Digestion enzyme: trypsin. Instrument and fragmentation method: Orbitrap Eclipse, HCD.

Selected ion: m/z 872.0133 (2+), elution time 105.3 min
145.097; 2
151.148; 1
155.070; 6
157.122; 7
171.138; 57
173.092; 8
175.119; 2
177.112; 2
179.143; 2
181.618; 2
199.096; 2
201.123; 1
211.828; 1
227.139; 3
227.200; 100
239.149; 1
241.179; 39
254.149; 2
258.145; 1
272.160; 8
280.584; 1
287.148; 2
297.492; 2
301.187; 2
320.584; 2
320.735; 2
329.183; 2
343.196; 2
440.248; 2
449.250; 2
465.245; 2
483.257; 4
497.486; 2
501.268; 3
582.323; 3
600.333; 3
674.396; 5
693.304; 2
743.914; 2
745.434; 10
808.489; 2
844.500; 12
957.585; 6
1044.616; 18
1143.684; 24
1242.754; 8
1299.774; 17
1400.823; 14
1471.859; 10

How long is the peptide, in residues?
17 residues.

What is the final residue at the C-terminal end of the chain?
Arginine (R)

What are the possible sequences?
{"TAVATGVVSLVASLLWR": "99%"}

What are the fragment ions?
- 145.10: a2
- 173.09: b2
- 175.12: y1
- 254.15: b3-18
- 258.15: int TGV
- 272.16: b3
- 329.18: int VATG
- 343.20: b4
- 483.26: b6-18
- 501.27: b6
- 582.32: b7-18
- 600.33: b7
- 674.40: y5
- 745.43: y6
- 844.50: y7
- 957.59: y8
- 1044.62: y9
- 1143.68: y10
- 1242.75: y11
- 1299.77: y12
- 1400.82: y13
- 1471.86: y14

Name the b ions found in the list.
b2, b3, b4, b6 and b7.

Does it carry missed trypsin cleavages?
Zero missed sites.

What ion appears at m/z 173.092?
mz=173.092; ion=b2; description=the first 2 residues (TA), charge 1+

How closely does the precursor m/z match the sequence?
The calculated value is m/z 872.0118, and the resulting error is +1.7 ppm.